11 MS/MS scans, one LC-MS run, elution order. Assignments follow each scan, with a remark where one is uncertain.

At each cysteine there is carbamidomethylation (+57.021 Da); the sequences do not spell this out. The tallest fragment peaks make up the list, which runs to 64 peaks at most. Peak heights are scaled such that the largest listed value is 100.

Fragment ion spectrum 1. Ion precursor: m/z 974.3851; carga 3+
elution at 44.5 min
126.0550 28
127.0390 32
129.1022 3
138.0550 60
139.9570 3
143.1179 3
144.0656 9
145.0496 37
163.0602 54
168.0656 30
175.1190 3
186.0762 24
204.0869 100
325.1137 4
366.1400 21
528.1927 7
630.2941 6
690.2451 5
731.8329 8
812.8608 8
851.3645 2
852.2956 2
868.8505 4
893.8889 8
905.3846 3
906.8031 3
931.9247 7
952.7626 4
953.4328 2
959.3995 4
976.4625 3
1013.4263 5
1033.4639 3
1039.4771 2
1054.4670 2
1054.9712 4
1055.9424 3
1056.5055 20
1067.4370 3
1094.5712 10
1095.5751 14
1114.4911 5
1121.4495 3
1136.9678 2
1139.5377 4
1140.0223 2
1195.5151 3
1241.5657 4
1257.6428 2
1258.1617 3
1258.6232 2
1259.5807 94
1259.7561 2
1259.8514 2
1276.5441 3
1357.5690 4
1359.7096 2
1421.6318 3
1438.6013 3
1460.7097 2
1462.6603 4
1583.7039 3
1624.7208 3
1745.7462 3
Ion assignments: none
Putative peptide: no peptide assigned

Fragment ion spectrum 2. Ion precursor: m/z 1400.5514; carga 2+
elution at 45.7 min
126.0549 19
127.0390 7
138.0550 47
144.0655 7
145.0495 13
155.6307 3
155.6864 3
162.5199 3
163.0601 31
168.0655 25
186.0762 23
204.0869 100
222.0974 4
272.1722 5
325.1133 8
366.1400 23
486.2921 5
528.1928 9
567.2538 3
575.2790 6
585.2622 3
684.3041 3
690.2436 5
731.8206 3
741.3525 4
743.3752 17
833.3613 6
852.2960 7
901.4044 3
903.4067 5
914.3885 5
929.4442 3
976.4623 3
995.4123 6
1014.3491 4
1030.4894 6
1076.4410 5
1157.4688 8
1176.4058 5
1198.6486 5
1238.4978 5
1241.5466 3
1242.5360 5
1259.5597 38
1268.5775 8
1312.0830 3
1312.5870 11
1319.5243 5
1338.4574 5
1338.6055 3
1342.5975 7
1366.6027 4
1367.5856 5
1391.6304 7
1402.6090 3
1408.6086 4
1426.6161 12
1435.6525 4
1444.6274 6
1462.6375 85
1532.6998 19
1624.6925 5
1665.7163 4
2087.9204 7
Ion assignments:
mz,ion
486.2921,y4
743.3752,y6
929.4442,y8
1030.4894,y9
138.0550,oxonium HexNAc fragment
144.0655,oxonium HexNAc fragment
168.0655,oxonium HexNAc-2H2O
186.0762,oxonium HexNAc-H2O
204.0869,oxonium HexNAc
366.1400,oxonium HexHexNAc
528.1928,oxonium Hex2HexNAc
731.8206,Y1 2+
833.3613,Y2 2+
914.3885,Y3 2+
995.4123,Y4 2+
1076.4410,Y5 2+
1259.5597,Y0
1462.6375,Y1
1665.7163,Y2
Putative peptide: N(HexNAc2Hex7)DTGEPCPELK 90%
Mods: an N-glycan of composition HexNAc2Hex7 on N1 | Monoisotopic mass: 2799.0785 Da | Precursor error: +3.5 ppm | Cleavages seen: 4 of 10 | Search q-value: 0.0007 | Stretches of unproven order: N1-D2, G4-E5, P6-C7, P8-K11

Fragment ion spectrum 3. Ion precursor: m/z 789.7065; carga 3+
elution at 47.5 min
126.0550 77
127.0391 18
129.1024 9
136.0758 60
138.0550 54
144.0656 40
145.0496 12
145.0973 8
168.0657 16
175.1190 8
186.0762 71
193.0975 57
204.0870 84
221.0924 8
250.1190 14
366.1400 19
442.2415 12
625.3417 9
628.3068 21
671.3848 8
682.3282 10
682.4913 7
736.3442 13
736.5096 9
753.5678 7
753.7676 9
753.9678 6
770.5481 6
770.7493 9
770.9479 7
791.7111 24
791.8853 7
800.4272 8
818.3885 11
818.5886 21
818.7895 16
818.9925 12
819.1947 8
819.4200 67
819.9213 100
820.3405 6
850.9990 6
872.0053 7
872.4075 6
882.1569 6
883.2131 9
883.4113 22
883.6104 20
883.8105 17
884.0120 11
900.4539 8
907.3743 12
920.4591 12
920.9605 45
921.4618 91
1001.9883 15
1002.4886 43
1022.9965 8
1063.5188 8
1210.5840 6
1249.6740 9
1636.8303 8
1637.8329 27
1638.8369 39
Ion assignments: none
Putative peptide: no peptide assigned

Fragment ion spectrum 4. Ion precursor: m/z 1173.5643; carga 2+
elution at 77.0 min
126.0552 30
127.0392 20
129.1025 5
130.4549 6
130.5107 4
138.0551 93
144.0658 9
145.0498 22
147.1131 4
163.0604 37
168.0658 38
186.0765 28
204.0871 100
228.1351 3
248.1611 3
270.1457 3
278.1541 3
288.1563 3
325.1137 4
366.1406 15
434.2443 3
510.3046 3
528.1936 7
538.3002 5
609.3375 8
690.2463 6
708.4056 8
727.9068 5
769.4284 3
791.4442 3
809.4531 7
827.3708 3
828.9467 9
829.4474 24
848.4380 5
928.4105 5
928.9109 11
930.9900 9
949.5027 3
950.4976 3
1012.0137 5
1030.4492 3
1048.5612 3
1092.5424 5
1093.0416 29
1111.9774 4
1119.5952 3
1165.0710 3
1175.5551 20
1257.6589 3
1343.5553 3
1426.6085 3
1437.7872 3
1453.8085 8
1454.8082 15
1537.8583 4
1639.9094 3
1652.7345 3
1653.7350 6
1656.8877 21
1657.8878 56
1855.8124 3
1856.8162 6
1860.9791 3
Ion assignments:
mz,ion
147.1131,y1
248.1611,y2
288.1563,b3
538.3002,b5
609.3375,b6
708.4056,b7
809.4531,b8
129.1025,y1-H2O
270.1457,b3-H2O
791.4442,b8-H2O
510.3046,a5
138.0551,oxonium HexNAc fragment
144.0658,oxonium HexNAc fragment
168.0658,oxonium HexNAc-2H2O
186.0765,oxonium HexNAc-H2O
204.0871,oxonium HexNAc
366.1406,oxonium HexHexNAc
528.1936,oxonium Hex2HexNAc
828.9467,Y1 2+
1092.5424,Y4 2+
1453.8085,Y0
1656.8877,Y1
Putative peptide: SSILHAVTPSN(HexNAc2Hex3)VTK 90%
Mods: an N-glycan of composition HexNAc2Hex3 on N11 | Monoisotopic mass: 2345.1109 Da | Precursor error: +1.4 ppm | Cleavages seen: 7 of 13 | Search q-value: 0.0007 | Stretches of unproven order: S1-I3, L4-H5, P9-V12

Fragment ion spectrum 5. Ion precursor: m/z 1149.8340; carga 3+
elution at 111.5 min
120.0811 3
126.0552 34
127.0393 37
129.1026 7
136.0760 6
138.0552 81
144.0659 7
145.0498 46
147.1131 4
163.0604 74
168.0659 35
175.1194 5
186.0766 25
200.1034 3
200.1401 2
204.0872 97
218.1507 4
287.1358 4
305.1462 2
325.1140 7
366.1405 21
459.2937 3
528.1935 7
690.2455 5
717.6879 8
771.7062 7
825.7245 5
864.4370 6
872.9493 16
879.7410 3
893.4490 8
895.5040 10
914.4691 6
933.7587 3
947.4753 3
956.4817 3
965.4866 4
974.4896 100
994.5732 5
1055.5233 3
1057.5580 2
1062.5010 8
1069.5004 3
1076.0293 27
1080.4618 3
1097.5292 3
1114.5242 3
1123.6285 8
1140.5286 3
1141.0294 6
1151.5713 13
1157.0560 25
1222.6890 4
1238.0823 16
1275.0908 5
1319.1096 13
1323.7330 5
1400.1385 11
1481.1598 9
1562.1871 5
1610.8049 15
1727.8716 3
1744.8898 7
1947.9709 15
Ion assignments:
mz,ion
147.1131,y1
218.1507,y2
459.2937,y5
895.5040,y9
994.5732,y10
1123.6285,y11
1222.6890,y12
1323.7330,y13
129.1026,y1-H2O
200.1401,y2-H2O
138.0552,oxonium HexNAc fragment
144.0659,oxonium HexNAc fragment
168.0659,oxonium HexNAc-2H2O
186.0766,oxonium HexNAc-H2O
204.0872,oxonium HexNAc
366.1405,oxonium HexHexNAc
528.1935,oxonium Hex2HexNAc
717.6879,Y2 3+
771.7062,Y3 3+
825.7245,Y4 3+
872.9493,Y0 2+
879.7410,Y5 3+
974.4896,Y1 2+
1076.0293,Y2 2+
1157.0560,Y3 2+
1238.0823,Y4 2+
1319.1096,Y5 2+
1744.8898,Y0
1947.9709,Y1
136.0760,immonium Y
Putative peptide: GSN(HexNAc2Hex8)YTVEVGHEIGALAK 90%
Mods: an N-glycan of composition HexNAc2Hex8 on N3 | Monoisotopic mass: 3446.4605 Da | Precursor error: +5.7 ppm | Cleavages seen: 8 of 16 | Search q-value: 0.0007 | Stretches of unproven order: G1-Y4, G9-I12, G13-L15

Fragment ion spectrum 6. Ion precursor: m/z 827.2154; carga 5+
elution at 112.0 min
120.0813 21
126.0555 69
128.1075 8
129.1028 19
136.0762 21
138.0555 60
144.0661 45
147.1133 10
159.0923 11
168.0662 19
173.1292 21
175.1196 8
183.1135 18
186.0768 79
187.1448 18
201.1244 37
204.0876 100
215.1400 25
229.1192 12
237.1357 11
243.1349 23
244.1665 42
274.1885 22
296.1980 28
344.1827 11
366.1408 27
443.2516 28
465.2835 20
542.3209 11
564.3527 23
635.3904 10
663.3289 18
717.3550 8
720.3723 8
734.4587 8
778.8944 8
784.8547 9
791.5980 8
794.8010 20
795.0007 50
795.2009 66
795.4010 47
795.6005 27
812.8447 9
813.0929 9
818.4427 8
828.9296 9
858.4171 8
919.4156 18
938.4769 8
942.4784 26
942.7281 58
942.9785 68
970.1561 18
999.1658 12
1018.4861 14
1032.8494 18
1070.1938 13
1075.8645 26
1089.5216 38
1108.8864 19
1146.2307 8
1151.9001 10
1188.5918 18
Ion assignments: none
Putative peptide: no peptide assigned

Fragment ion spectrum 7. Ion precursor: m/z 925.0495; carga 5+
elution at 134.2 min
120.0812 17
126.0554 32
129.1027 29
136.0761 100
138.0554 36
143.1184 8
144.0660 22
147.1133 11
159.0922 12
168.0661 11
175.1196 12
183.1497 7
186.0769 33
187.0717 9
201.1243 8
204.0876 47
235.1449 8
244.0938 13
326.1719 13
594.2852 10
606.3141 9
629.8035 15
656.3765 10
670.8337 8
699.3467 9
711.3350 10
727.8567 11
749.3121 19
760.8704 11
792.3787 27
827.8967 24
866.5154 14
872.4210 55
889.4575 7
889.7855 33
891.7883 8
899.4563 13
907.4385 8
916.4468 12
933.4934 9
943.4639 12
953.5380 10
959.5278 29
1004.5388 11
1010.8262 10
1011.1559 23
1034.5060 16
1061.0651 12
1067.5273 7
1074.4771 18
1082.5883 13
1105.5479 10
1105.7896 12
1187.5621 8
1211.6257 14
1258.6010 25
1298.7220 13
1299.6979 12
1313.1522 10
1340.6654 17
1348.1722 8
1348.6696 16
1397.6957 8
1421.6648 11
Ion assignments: none
Putative peptide: no peptide assigned

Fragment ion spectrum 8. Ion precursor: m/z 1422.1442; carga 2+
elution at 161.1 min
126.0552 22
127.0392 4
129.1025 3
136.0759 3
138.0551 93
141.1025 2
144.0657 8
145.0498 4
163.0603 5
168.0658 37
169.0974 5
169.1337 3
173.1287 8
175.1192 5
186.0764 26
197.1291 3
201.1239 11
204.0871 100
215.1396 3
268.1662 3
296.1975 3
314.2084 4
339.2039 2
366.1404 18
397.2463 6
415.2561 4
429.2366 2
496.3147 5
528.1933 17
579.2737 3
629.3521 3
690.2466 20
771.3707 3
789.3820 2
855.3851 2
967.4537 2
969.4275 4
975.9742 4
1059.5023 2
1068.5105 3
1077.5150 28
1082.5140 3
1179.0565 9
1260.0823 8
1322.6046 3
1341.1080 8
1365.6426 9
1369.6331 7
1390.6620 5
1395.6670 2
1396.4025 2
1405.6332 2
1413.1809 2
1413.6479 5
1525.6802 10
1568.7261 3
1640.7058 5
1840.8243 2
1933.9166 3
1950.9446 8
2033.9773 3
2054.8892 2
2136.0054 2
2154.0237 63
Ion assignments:
mz,ion
175.1192,y1
1322.6046,y10
201.1239,b2
314.2084,b3
415.2561,b4
629.3521,b6
789.3820,b7
296.1975,b3-H2O
397.2463,b4-H2O
496.3147,b5-H2O
771.3707,b7-H2O
173.1287,a2
138.0551,oxonium HexNAc fragment
144.0657,oxonium HexNAc fragment
168.0658,oxonium HexNAc-2H2O
186.0764,oxonium HexNAc-H2O
204.0871,oxonium HexNAc
366.1404,oxonium HexHexNAc
528.1933,oxonium Hex2HexNAc
975.9742,Y0 2+
1077.5150,Y1 2+
1179.0565,Y2 2+
1260.0823,Y3 2+
1341.1080,Y4 2+
1950.9446,Y0
2154.0237,Y1
197.1291,int LT-H2O
215.1396,int LT
429.2366,int LTVD
Putative peptide: TVLTVDCPWLNFESNR plus an N-glycan near 892 Da; its composition is open 90%

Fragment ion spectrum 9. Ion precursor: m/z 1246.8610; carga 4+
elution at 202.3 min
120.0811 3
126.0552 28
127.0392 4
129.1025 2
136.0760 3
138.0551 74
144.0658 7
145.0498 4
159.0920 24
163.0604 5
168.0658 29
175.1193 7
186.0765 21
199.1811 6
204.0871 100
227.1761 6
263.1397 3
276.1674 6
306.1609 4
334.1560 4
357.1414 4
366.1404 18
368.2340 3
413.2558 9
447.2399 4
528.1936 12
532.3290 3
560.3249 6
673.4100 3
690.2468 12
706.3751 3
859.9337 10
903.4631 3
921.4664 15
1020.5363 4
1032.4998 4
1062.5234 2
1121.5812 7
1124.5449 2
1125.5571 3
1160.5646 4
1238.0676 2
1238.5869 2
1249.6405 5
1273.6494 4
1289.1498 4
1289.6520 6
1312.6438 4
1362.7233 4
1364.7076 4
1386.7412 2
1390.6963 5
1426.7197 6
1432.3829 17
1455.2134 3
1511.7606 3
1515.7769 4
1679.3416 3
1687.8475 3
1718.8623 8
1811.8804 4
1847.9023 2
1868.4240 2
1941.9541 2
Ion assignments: none
Putative peptide: not identified

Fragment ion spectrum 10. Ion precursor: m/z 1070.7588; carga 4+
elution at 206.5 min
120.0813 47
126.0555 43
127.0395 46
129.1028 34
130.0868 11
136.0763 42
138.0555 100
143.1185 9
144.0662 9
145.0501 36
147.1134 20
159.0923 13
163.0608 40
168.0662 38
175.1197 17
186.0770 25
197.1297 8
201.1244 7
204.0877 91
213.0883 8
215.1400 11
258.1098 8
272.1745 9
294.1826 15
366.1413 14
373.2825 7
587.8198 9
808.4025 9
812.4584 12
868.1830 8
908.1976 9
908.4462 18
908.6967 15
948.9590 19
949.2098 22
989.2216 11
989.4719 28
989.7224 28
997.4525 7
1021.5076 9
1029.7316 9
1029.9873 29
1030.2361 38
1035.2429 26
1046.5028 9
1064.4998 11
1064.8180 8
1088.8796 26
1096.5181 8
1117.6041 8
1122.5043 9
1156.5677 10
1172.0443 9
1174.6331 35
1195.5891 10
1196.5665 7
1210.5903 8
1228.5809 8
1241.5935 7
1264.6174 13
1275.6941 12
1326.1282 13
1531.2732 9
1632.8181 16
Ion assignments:
mz,ion
147.1134,y1
294.1826,y2
808.4025,y6
1174.6331,y10
587.8198,y10 2+
1021.5076,b17 2+
129.1028,y1-H2O
130.0868,y1-NH3
138.0555,oxonium HexNAc fragment
144.0662,oxonium HexNAc fragment
168.0662,oxonium HexNAc-2H2O
186.0770,oxonium HexNAc-H2O
204.0877,oxonium HexNAc
366.1413,oxonium HexHexNAc
908.1976,Y3 4+
989.2216,Y5 4+
1088.8796,Y1 3+
1156.5677,Y2 3+
1210.5903,Y3 3+
1264.6174,Y4 3+
1531.2732,Y0 2+
1632.8181,Y1 2+
197.1297,int LT-H2O
215.1400,int LT
120.0813,immonium F
136.0763,immonium Y
908.4462,Y3 4+ isotope
908.6967,Y3 4+ 2nd isotope
989.4719,Y5 4+ isotope
989.7224,Y5 4+ 2nd isotope
Putative peptide: KNQTEIFYHFMSFLTPGVIYHVDFK carrying about 1216 Da of N-glycan of unsettled composition, taking the precursor as the M+2 isotope peak 90%

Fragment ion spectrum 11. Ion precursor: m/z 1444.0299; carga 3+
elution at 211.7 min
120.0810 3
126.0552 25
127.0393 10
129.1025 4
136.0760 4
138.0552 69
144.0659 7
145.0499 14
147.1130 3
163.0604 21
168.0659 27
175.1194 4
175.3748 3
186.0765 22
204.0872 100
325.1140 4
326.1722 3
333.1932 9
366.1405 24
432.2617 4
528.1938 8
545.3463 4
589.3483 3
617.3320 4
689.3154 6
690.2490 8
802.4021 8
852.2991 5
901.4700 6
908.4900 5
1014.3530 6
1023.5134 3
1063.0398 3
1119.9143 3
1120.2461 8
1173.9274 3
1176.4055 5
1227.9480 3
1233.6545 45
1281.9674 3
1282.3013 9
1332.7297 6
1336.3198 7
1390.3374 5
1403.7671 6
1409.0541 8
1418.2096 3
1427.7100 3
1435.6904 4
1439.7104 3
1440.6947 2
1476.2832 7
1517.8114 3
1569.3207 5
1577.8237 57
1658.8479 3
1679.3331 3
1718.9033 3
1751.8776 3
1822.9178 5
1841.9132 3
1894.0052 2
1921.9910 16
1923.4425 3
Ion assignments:
mz,ion
147.1130,y1
333.1932,y2
432.2617,y3
545.3463,y4
908.4900,y7
1023.5134,y8
1233.6545,y10
617.3320,y10 2+
1332.7297,y11
1403.7671,y12
589.3483,b5
1718.9033,b15
129.1025,y1-H2O
138.0552,oxonium HexNAc fragment
144.0659,oxonium HexNAc fragment
168.0659,oxonium HexNAc-2H2O
186.0765,oxonium HexNAc-H2O
204.0872,oxonium HexNAc
366.1405,oxonium HexHexNAc
528.1938,oxonium Hex2HexNAc
1119.9143,Y2 3+
1173.9274,Y3 3+
1227.9480,Y4 3+
1281.9674,Y5 3+
1476.2832,Y0 2+
1577.8237,Y1 2+
326.1722,int PLD
689.3154,int PLDSFE
120.0810,immonium F
136.0760,immonium Y
1120.2461,Y2 3+ isotope
1282.3013,Y5 3+ isotope
Putative peptide: YIVGRPFNLNCTLAVPLDSFEIVWK with an N-glycan of about 1379 Da, composition not settled 90%

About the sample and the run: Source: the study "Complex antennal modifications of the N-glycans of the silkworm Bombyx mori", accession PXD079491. Source organism: Bombyx mori. Sample details: extract: HILIC glycopeptide enrichment, trypsin in-solution digest. Cleavage enzyme: trypsin. The spectra come from Q Exactive HF, and fragmentation was by HCD.